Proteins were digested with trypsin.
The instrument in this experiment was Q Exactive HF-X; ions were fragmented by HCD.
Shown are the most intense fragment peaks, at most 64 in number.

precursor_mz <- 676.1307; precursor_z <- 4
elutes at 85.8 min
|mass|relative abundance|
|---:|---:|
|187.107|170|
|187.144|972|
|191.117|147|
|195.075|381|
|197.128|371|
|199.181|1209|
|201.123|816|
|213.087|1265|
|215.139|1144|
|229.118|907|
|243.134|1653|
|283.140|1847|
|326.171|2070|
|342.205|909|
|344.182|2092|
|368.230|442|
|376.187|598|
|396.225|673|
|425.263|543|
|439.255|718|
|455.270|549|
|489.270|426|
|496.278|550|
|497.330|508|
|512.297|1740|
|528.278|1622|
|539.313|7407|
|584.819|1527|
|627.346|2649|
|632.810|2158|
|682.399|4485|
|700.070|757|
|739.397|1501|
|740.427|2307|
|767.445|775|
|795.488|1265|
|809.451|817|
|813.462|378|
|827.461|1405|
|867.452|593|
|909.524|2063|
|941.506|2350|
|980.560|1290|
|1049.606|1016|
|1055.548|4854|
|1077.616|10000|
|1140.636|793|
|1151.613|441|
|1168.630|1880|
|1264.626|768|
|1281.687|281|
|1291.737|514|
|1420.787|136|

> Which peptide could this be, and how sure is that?
LRELDLSNNLLETLPANLGLSHLR 99%

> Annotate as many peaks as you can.
425.263 = y_3; 512.297 = y_4; 682.399 = y_6; 795.488 = y_7; 909.524 = y_8; 455.270 = y_8++; 980.560 = y_9; 1077.616 = y_10; 539.313 = y_10++; 1291.737 = y_12; 1420.787 = y_13; 767.445 = y_14++; 627.346 = b_5; 740.427 = b_6; 827.461 = b_7; 941.506 = b_8; 1055.548 = b_9; 528.278 = b_9++; 1168.630 = b_10; 584.819 = b_10++; 191.117 = b_3-H2O++; 809.451 = b_7-H2O; 1151.613 = b_10-NH3; 1140.636 = a_10; 187.144 = TL-CO internal; 197.128 = TL-H2O internal; 201.123 = LS internal; 215.139 = TL internal; 229.118 = LD internal; 243.134 = EL internal; 283.140 = PAN internal; 326.171 = LET-H2O internal; 342.205 = LDL internal; 344.182 = LET internal; 396.225 = LPAN internal

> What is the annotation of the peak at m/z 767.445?
m/z 767.445, ion y_14++, the last 14 residues (LETLPANLGLSHLR), charge 2+.